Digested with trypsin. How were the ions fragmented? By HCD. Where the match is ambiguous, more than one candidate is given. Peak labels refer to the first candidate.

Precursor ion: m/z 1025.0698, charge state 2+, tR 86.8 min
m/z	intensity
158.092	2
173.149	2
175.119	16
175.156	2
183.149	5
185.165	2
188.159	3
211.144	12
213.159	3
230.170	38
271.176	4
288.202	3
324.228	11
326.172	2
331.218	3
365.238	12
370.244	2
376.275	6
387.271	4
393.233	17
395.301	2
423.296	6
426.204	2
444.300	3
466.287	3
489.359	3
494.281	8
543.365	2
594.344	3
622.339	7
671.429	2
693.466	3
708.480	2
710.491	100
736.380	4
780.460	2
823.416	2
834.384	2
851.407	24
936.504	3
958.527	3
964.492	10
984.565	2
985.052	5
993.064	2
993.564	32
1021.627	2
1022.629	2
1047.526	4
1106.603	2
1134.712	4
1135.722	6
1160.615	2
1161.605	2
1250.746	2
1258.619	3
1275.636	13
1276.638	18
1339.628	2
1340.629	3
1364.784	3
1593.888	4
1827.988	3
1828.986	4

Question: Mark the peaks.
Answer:
y6: 710.491
whole tag: 230.170
b5: 851.407
b9-CH4SO M+1: 1276.638
b1: 393.233
y1: 175.119
b9-CH4SO: 1275.636
int(PL): 211.144
a1: 365.238
int(PLI): 324.228
b6: 964.492
b2: 494.281
b3: 622.339
int(PLIV): 423.296
int(PL-CO): 183.149
b7-CH4SO: 1047.526
b4: 736.380
y3: 387.271
y2-NH3: 271.176
y6-NH3: 693.466
y2: 288.202
b9 M+1: 1340.629
a2: 466.287
a3: 594.344
int(IV): 213.159
b8-CH4SO: 1160.615
b5-NH3: 834.384
a5: 823.416
int(IDP): 326.172
y1-NH3: 158.092
y3-NH3: 370.244
b9: 1339.628
p-CH4SO++: 993.064
int(IV-CO): 185.165

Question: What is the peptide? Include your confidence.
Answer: {"[TMT6plex]-YTQNDLM[Oxidation]IDPLIVLR": "99%"}

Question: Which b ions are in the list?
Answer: b1, b2, b3, b4, b5, b6 and b9.

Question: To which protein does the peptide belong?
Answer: Integrator complex subunit 2 (INTS2, Q9H0H0, Homo sapiens), residues 848 to 862; it is shared, with other genes numbering 1.

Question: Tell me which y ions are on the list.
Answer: y1, y2, y3 and y6.

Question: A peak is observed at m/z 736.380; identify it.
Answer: m/z 736.380 is b4: the first 4 residues (YTQN), charge 1+.